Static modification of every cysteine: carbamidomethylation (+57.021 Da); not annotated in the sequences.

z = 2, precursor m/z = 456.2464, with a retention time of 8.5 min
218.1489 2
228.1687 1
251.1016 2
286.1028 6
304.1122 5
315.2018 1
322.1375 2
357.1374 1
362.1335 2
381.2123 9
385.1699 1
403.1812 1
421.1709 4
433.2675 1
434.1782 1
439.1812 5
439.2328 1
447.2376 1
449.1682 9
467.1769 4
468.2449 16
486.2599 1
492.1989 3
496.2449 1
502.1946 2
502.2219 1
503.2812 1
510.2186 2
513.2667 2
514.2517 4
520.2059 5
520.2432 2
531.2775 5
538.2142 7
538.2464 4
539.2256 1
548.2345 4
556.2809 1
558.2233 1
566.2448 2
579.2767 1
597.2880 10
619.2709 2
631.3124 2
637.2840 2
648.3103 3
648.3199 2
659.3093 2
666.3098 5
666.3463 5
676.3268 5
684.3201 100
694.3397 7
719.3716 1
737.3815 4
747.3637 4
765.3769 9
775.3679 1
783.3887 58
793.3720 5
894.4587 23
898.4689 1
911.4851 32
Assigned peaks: 218.1489 (y2 +AK) | 381.2123 (y3 +Y) | 468.2449 (y4 +S) | 597.2880 (y5 +E) | 684.3201 (y6 +S) | 783.3887 (y7 +V) | 228.1687 (b2 +KV) | 315.2018 (b3 +S) | 531.2775 (b5 +ES) | 694.3397 (b6 +Y) | 765.3769 (b7 +A) | 579.2767 (y5-H2O) | 666.3098 (y6-H2O) | 513.2667 (b5-H2O) | 514.2517 (b5-NH3) | 676.3268 (b6-H2O) | 747.3637 (b7-H2O) | 503.2812 (a5) | 666.3463 (a6) | 737.3815 (a7) | 447.2376 (parent-H2O++) | 911.4851 (parent) | 251.1016 (internal SY) | 286.1028 (internal SES-H2O) | 304.1122 (internal SES) | 322.1375 (internal SYA) | 403.1812 (internal VSES) | 467.1769 (internal SESY)
Peptide: KVSESYAK (99%)
Chemical formula: C40H66N10O14; Precursor error: +2.5 ppm; Explained intensity: 74%; Backbone bonds with an ion: 7 of 7; Precursor neutral mass: 910.478 Da

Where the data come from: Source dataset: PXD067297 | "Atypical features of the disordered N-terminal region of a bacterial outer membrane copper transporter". Source species: Caulobacter vibrioides NA1000. Experimental condition: strain: NA1000; medium: PYE. Proteins were cut into peptides with trypsin. The instrument in this experiment was timsTOF Pro.